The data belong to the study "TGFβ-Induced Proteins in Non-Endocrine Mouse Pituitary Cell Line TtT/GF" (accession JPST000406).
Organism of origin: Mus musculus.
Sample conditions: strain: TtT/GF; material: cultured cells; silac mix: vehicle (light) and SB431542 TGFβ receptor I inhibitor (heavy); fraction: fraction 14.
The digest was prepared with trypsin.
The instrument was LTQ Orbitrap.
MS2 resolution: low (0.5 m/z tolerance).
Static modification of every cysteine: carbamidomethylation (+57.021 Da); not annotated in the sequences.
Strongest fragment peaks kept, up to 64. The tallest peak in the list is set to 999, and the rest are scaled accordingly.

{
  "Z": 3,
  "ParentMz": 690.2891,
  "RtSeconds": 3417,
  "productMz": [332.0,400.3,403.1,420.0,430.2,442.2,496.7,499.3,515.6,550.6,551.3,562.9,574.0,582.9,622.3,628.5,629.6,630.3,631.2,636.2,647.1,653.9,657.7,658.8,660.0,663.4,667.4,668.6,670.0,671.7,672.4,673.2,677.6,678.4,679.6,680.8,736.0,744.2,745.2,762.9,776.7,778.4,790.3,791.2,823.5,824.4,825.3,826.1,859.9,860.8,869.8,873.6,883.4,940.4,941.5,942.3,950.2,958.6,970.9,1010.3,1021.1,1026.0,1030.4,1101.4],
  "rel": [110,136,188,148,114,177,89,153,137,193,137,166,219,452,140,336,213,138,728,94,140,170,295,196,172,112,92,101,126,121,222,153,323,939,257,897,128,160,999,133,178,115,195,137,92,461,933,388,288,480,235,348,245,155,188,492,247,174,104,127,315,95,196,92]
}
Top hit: QGYACEVCAFSCHVSCK(+6.02) [firm, 99%]
Calculated mass: 2067.8367 Da; Mass error: +4.3 ppm; Intensity explained: 40%; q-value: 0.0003; Protein: Serine/threonine-protein kinase MRCK beta (Cdc42bpb, Q7TT50); Residues the ladder does not order: S11-C12, S15-K17
Ions assigned: {"y12++": 745.2, "y13++": 825.3, "y11++": 680.8, "y10++": 631.2, "y15++": 942.3, "y14++": 860.8, "b11-H2O++ or y15+++": 628.5, "y7+": 883.4, "y8+": 1030.4, "b7-H2O+": 790.3, "y4+": 499.3, "y9++": 551.3, "y8++": 515.6, "y3+": 400.3, "y16++": 970.9, "y5+": 636.2, "y9+": 1101.4}